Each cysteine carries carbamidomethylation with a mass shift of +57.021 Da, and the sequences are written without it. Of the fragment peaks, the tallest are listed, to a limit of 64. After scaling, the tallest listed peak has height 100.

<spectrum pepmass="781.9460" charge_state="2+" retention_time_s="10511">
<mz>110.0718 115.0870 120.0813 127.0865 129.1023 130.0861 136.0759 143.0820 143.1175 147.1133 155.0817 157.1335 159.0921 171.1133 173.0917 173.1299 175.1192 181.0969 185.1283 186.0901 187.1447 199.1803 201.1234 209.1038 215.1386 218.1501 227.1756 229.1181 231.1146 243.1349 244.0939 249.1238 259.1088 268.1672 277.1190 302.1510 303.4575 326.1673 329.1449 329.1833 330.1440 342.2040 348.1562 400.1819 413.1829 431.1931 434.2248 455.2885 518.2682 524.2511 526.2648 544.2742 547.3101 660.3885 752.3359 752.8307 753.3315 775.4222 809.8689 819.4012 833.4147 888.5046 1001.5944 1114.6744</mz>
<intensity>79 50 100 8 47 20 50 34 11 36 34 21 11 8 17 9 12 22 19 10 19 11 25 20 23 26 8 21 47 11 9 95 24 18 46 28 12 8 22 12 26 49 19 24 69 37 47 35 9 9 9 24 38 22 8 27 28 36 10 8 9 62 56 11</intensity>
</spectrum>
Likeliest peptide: EFATLIIDILSEAK
Est. probability: 0.99
Molecular formula: C72H119N15O23; Calculated mass: 1561.8603 Da; Cleavages seen: 11 of 13; Protein match: Arf-GAP domain-containing protein (GIT1, A0ABI8ABX5); Position in protein: 348-361; Organism: Felis catus; Precursor neutral mass: 1561.877 Da; Order taken from the database: E1-F2, S11-E12
Peak annotations:
ion	m/z
y1+	147.11
y2+	218.15
y4+	434.22
y5+	547.31
y6+	660.39
y7+	775.42
y8+	888.50
y9+	1001.59
y10+	1114.67
b2+	277.12
b3+	348.16
y1-H2O+	129.10
y1-NH3+	130.09
y2-NH3+	201.12
y3-H2O+	329.18
b2-H2O+	259.11
b3-H2O+	330.14
b4-H2O+	431.19
b5-H2O+	544.27
a2+	249.12
internal AT-H2O	155.08
internal AT	173.09
internal TL-CO	187.14
internal LI-CO	199.18
internal TL	215.14
internal LI	227.18
internal ID	229.12
internal IID	342.20
internal LIID	455.29
immonium F	120.08

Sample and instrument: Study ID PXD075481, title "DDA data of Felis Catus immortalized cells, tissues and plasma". This one is from Felis catus. Conditions of this sample: material: brain tissue; health: healthy. Enzymatic digestion was performed using trypsin. The instrument was Q Exactive HF, and the fragmentation method was HCD.